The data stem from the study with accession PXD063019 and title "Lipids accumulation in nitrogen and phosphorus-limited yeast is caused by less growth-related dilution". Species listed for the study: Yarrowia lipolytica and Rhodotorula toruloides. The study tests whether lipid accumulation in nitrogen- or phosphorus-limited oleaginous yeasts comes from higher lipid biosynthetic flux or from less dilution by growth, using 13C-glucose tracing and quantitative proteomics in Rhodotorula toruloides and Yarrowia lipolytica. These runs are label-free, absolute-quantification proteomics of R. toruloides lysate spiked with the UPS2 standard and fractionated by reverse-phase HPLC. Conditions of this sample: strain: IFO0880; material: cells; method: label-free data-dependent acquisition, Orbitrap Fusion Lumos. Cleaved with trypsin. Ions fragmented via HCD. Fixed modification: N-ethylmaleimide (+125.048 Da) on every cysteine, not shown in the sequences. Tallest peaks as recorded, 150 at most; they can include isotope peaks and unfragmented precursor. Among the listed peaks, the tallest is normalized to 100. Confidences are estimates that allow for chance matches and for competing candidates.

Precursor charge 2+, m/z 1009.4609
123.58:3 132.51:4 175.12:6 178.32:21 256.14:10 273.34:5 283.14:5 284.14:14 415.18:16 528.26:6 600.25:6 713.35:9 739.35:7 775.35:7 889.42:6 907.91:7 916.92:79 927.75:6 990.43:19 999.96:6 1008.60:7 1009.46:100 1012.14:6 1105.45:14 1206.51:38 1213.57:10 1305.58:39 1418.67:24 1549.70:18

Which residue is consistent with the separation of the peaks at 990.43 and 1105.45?
A difference of 115.02 is observed; it matches aspartate (D), residue mass 115.03.

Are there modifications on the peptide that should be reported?
No, nothing to report.

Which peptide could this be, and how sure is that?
{"GQPWMIVTDHNYGEGSAR": 0.99}

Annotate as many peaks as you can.
y1: 175.12
y7: 739.35
y9: 990.43
y10: 1105.45
y11: 1206.51
y12: 1305.58
y13: 1418.67
y14: 1549.70
y14^2: 775.35
y16^2: 916.92
b3: 283.14
b5: 600.25
b6: 713.35
y16-18^2: 907.91
precursor^2: 1009.46
int(PW-28): 256.14
int(PW): 284.14
int(PWM): 415.18
int(PWMI): 528.26

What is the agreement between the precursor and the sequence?
-2.0 ppm, based on a calculated m/z of 1009.4629.

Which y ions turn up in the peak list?
y1, y7, y9, y10, y11, y12, y13, y14 and y16.